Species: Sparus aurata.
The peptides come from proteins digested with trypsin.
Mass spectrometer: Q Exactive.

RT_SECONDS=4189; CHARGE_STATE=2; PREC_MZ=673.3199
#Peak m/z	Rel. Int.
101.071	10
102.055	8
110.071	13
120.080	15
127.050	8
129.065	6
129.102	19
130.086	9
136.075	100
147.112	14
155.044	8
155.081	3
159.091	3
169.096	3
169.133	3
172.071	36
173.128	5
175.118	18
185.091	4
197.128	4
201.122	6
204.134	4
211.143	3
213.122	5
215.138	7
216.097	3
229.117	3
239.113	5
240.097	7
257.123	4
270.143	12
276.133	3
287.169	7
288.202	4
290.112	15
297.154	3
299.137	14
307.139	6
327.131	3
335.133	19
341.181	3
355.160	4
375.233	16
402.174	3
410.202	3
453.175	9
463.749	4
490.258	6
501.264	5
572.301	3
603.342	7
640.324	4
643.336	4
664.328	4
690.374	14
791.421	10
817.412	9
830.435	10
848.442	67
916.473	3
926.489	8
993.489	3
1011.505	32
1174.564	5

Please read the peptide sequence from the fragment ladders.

Converting the precursor at m/z 673.3199 (2+) to neutral mass gives 1344.625 Da.

y series, C-terminal end first, starting from the mass of water plus a proton (19.018):
y1 175.118: +156.100 = R
y2 288.202: +113.084 = L/I
y3 375.233: +87.031 = S
y4 490.258: +115.025 = D
y5 603.342: +113.084 = L/I
y6 690.374: +87.032 = S
y7 791.421: +101.047 = T
y8 848.442: +57.021 = G
y9 1011.505: +163.063 = Y
y10 1174.564: +163.059 = Y
Remainder from the last y ion to MH+: 171.07 = a gap that may be G + N (this step gives no order)

b ions read from the N-terminal end; the starting point is a proton (1.007):
b2 172.071: +171.064 = a gap that may be G + N (this step gives no order)
b3 335.133: +163.062 = Y

Result: <171.064>YYGTSLDSLR, incomplete where a mass is shown. L = Leu or Ile.

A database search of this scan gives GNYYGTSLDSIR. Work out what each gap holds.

GN accounts for the 171.064 gap (calc. 171.064).
Peptide mass: 1344.631 Da (calculated).

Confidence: 99%
What each peak is: 175.118 y1 +R, 288.202 y2 +I, 375.233 y3 +S, 490.258 y4 +D, 603.342 y5 +L, 690.374 y6 +S, 791.421 y7 +T, 848.442 y8 +G, 1011.505 y9 +Y, 1174.564 y10 +Y, 172.071 b2 +GN, 335.133 b3 +Y, 830.435 y8-H2O, 993.489 y9-H2O, 155.044 b2-NH3, 307.139 a3, 173.128 internal-SL-CO, 201.122 internal-SL, 229.117 internal-LD, 299.137 internal-YY-CO, 327.131 internal-YY, 136.075 imm Y